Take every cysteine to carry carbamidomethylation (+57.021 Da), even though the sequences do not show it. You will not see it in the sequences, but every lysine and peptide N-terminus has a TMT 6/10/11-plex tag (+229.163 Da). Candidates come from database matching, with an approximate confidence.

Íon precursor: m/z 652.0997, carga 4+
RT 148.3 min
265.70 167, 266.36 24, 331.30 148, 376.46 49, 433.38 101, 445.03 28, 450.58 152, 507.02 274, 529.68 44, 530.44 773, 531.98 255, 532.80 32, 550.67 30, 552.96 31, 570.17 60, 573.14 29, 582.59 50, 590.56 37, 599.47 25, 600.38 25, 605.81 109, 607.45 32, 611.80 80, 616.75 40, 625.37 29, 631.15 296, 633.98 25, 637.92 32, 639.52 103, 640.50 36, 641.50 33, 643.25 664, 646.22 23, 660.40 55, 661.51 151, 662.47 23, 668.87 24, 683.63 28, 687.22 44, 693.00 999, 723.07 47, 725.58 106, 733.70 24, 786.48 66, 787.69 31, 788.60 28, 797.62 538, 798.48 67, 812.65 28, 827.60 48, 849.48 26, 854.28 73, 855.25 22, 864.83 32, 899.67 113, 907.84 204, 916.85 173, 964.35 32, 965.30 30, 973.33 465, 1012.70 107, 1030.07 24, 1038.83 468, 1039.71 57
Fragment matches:
ion	m/z
y1 +K	376.46
y2 +G	433.38
y3 +P	530.44
y3++	265.70
y4 +M	661.51
y4++	331.30
y13++	797.62
b6	786.48
b7 +I	899.67
b7++	450.58
b8 +L	1012.70
b8++	507.02
b10++ +PE(+21.98)	631.15
b16++	916.85
b17++ +I	973.33
b18++ +M	1038.83
y4 isotope	662.47
Leading candidate: SGLGELILPENEPGSSIMPGK with a sodium ion in place of a proton (+21.982 Da); the site is not settled - 40%
Neutral mass: 2604.370 Da

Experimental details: The origin of the sample is Mus musculus. Experimental condition: strain: Diversity Outbred; material: heart; mixed in run: 10 mice of ages 6, 12 and 18 months, both sexes. The protease used was trypsin. These are CID spectra acquired on Orbitrap Fusion. Low-resolution MS/MS; allow 0.5 m/z on fragment masses.